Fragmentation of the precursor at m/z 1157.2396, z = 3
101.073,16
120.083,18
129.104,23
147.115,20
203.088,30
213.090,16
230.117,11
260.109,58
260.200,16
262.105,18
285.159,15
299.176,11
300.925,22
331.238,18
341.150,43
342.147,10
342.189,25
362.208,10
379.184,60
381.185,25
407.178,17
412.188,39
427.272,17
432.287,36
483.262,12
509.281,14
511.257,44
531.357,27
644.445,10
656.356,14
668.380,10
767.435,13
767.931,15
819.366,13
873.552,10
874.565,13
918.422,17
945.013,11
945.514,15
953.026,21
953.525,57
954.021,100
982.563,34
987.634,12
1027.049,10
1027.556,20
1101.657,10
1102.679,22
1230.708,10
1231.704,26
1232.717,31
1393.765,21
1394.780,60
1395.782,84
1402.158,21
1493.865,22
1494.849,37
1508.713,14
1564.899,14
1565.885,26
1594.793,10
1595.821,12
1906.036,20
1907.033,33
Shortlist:
- GVQGINVNDEDFVDQMIATSTHDTLLFFTNK (0.60)
Interpreted peaks: 101.073 = imm Q, 120.083 = imm F, 129.104 = a2, 147.115 = y1, 285.159 = b3, 362.208 = y3, 509.281 = y4, 668.380 = b7, 1595.821 = y14

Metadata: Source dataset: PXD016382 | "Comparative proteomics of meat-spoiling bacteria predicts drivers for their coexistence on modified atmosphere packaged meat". Sample conditions: material: bacterial cells; medium: meat simulation medium; time: exponential growth phase. Digestion enzyme: trypsin. Instrument: Q Exactive HF-X, HCD.